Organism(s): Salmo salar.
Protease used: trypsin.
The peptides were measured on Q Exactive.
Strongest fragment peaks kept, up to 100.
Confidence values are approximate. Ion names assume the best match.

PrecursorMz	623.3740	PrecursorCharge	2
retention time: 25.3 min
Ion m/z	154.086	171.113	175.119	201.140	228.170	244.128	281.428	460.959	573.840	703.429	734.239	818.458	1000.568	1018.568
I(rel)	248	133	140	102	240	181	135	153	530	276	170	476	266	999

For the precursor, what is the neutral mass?
The m/z less the proton mass (1.00728), all multiplied by 2, is 1244.733 Da.

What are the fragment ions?
y6 703.43; y7 +D 818.46; y9 +SI 1018.57; y10^2 +K 573.84; b2 +VK 228.17; b9 1000.57; int. DK 244.13

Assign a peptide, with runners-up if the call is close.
{"VKSIDKDLTVK": "99%"}

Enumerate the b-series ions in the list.
b2 and b9.

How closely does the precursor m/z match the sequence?
The calculated m/z is 623.3743, so the error is -0.4 ppm.

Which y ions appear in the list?
y6, y7, y9 and y10.